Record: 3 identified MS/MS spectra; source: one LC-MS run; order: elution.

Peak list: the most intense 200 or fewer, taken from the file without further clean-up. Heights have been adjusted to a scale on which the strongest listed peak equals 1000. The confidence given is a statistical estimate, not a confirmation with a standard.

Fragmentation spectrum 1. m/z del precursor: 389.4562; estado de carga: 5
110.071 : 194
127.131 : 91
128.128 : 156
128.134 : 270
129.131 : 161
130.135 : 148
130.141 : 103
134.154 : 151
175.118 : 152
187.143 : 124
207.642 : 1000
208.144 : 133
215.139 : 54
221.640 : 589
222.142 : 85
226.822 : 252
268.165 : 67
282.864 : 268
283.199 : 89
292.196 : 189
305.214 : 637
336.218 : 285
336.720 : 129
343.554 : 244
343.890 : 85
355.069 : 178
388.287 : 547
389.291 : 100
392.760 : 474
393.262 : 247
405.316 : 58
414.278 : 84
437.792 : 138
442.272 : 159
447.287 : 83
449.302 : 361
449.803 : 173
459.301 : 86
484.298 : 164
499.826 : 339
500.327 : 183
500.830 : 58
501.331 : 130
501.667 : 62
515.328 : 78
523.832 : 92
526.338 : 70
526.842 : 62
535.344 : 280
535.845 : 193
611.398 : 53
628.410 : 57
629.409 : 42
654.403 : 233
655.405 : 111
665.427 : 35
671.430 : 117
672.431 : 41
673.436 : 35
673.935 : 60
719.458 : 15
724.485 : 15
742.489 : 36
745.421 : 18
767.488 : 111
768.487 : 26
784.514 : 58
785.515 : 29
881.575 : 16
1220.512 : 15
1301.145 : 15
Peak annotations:
mz,ion
175.118,y1
671.430,y6
336.218,y6++
784.514,y7
392.760,y7++
449.302,y8++
499.826,y9++
535.344,y10++
442.272,b1
221.640,b1++
437.792,b2++
292.196,b2+++
523.832,b4++
665.427,b7++
484.298,y4-NH3
654.403,y6-NH3
767.488,y7-NH3
526.338,y10-H2O++
742.489,y11-H2O++
414.278,a1
187.143,TL-CO internal
215.139,TL internal
110.071,imm. H
305.214,intact tag
127.131,reporter ion
128.128,reporter ion
128.134,reporter ion
129.131,reporter ion
130.135,reporter ion
130.141,reporter ion
134.154,reporter ion
222.142,b1++ isotope
336.720,y6++ isotope
393.262,y7++ isotope
449.803,y8++ isotope
500.327,y9++ isotope
500.830,y9++ 2nd isotope
526.842,y10-H2O++ isotope
535.845,y10++ isotope
655.405,y6-NH3 isotope
672.431,y6 isotope
673.436,y6 2nd isotope
768.487,y7-NH3 isotope
785.515,y7 isotope
Best hit: (tmtpro)-HK(tmtpro)ATLLGLGLRR
Est. probability: 99%
Runners-up: none
Modified residues: a TMTpro tag on the N-terminus and a TMTpro tag on K2 | Calculated monoisotopic mass: 1942.2449 Da | Bonds covered: 8 of 11 | Residues whose order the peaks leave open: L8-R11

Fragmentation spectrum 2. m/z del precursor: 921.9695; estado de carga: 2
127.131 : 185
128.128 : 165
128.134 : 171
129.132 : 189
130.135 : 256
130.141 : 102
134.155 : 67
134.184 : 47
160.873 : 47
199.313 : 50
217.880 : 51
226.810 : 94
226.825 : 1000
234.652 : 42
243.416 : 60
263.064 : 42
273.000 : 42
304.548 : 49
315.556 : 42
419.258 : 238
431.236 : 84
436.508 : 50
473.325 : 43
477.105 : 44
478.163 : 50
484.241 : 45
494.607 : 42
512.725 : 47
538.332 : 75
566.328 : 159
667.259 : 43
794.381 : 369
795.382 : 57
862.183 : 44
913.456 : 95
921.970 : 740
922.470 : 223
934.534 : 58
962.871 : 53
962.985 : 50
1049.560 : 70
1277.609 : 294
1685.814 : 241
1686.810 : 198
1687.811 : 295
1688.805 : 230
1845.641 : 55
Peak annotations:
mz,ion
431.236,y3
794.381,y6
1277.609,y11
419.258,b1
566.328,b2
934.534,b6
1049.560,b7
538.332,a2
913.456,prec-NH3++
921.970,prec++
484.241,PGTLD internal
127.131,reporter ion
128.128,reporter ion
128.134,reporter ion
129.132,reporter ion
130.135,reporter ion
130.141,reporter ion
134.155,reporter ion
795.382,y6 isotope
922.470,prec++ isotope
Best hit: (tmtpro)-NFPGTLDYAEQQR
Est. probability: 90%
Runners-up: none
Modified residues: a TMTpro tag on the N-terminus | Calculated monoisotopic mass: 1841.9233 Da | Bonds covered: 5 of 12 | Residues whose order the peaks leave open: P3-L6, Y8-E10, Q11-R13

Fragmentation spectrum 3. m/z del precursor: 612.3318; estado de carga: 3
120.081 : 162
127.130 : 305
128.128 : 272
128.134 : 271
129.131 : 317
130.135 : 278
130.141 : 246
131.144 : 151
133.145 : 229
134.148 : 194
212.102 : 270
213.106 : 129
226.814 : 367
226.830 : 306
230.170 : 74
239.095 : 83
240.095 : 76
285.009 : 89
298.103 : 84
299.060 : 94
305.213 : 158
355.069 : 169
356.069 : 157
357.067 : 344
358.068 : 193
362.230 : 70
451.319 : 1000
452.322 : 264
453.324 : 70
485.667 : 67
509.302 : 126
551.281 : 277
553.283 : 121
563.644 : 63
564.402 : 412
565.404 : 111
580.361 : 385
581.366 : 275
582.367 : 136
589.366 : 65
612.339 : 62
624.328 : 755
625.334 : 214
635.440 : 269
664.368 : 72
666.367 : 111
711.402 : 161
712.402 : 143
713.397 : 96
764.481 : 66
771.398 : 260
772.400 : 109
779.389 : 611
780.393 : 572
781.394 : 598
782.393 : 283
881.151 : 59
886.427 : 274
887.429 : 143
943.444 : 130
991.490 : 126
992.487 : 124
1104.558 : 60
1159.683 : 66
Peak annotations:
mz,ion
451.319,y1
564.402,y2
635.440,y3
764.481,y4
362.230,b1
509.302,b2
624.328,b3
771.398,b4
886.427,b5
943.444,b6
120.081,imm. F
305.213,intact tag
127.130,reporter ion
128.128,reporter ion
128.134,reporter ion
129.131,reporter ion
130.135,reporter ion
130.141,reporter ion
131.144,reporter ion
133.145,reporter ion
134.148,reporter ion
452.322,y1 isotope
453.324,y1 2nd isotope
565.404,y2 isotope
625.334,b3 isotope
772.400,b4 isotope
887.429,b5 isotope
Best hit: (tmtpro)-GFDFDGQEALK(tmtpro)
Est. probability: 99%
Runners-up: none
Modified residues: a TMTpro tag on the N-terminus and a TMTpro tag on K11 | Calculated monoisotopic mass: 1833.9758 Da | Bonds covered: 10 of 10 | Residues whose order the peaks leave open: none

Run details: Protease used: trypsin. The mass spectrometer used for acquisition was Orbitrap Fusion Lumos.